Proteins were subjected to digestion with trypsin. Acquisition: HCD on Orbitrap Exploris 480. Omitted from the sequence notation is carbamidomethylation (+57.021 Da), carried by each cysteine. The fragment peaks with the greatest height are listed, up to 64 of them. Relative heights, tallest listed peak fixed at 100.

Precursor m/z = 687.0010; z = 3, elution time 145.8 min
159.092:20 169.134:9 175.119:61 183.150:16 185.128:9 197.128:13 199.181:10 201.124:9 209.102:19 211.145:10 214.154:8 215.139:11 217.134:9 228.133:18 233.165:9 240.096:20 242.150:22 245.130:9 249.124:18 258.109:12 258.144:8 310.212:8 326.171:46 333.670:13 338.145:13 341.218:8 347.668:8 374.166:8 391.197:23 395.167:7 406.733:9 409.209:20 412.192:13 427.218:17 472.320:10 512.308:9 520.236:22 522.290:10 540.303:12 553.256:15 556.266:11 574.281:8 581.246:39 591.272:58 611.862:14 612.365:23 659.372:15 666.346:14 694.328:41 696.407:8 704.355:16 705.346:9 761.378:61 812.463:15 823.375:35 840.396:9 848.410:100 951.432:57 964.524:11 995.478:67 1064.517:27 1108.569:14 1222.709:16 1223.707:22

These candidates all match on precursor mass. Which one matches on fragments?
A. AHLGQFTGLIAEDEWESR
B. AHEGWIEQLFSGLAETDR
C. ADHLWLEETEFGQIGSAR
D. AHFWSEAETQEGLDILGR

B fits best.

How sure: high, 99%
Peaks accounted for:
159.09  Imm-W
175.12  y1
185.13  internal-LA
209.10  b2
214.15  internal-QL-CO
240.10  internal-EQ-H2O
242.15  internal-QL
258.11  internal-EQ
258.14  internal-SGL
338.15  b3
347.67  b6^2
374.17  y3-NH3
391.20  y3
395.17  b4
412.19  b7^2
520.24  y4
581.25  b5
591.27  y5
694.33  b6
704.36  y6
761.38  y7
823.38  b7
848.41  y8
951.43  b8
995.48  y9
1064.52  b9
1108.57  y10